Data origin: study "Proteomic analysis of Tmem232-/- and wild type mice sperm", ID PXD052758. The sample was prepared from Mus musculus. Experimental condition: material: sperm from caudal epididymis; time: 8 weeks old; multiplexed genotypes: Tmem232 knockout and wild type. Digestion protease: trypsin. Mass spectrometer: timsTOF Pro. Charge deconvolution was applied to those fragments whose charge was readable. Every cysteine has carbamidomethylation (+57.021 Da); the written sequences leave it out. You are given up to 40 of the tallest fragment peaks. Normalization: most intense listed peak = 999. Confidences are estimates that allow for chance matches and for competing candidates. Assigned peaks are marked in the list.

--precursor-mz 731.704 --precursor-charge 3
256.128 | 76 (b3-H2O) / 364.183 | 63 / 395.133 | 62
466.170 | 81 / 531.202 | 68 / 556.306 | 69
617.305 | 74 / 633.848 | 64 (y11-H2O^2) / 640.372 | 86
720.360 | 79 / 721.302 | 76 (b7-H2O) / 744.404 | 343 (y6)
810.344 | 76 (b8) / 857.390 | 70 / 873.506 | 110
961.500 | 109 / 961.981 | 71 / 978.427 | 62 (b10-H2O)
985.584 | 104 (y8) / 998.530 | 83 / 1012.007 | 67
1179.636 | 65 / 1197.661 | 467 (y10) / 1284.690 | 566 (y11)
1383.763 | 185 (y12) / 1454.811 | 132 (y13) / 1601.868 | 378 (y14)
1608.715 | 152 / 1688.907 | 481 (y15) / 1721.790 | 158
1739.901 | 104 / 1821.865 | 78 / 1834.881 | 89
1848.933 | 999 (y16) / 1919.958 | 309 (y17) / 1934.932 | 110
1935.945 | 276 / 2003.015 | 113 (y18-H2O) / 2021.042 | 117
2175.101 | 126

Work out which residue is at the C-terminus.
Lysine (K).

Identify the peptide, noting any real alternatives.
1) ATTACSFAVSPN[Deamidated]LKPMQQIK (98%)

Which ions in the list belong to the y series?
y6, y8, y10, y11, y12, y13, y14, y15, y16 and y17.

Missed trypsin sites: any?
There are none.